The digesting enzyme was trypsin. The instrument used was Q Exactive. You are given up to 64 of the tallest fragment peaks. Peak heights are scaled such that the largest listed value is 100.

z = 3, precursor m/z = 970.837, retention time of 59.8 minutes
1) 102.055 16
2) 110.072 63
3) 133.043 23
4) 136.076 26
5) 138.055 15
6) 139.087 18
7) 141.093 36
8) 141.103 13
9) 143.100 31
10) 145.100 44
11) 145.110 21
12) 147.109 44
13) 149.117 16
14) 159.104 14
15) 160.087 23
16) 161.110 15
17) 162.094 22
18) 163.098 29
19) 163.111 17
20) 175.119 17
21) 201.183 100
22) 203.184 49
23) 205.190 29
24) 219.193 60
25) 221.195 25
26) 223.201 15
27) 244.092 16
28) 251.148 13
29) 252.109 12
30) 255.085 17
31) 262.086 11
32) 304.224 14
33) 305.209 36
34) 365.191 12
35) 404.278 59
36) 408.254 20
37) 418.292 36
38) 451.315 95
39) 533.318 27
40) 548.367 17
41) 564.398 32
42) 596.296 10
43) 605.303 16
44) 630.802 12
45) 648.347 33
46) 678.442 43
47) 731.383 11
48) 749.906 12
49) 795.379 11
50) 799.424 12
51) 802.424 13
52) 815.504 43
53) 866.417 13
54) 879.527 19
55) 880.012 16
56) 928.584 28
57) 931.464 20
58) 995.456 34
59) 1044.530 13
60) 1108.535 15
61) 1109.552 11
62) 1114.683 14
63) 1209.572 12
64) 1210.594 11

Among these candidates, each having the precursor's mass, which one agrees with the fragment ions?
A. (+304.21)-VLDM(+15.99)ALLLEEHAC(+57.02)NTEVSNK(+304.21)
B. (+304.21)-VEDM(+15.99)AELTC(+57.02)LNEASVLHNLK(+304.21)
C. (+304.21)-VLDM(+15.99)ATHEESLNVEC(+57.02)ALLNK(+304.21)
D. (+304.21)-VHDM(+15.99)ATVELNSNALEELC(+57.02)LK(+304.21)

B fits best. b and y ions matched: 2 for A, 14 for B, 3 for C and 3 for D.

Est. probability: 99%
Peaks accounted for: 102.055 (E immonium), 110.072 (H immonium), 133.043 (C(cam) immonium), 305.209 (cleaved tag), 365.191 (int(LHN)), 404.278 (b1), 408.254 (y4++), 451.315 (y1), 533.318 (b2), 564.398 (y2), 648.347 (b3), 678.442 (y3), 731.383 (b4-CH4SO), 795.379 (b4), 802.424 (b5-CH4SO), 815.504 (y4), 866.417 (b5), 928.584 (y5), 931.464 (b6-CH4SO), 995.456 (b6), 1108.535 (b7), 1114.683 (y7)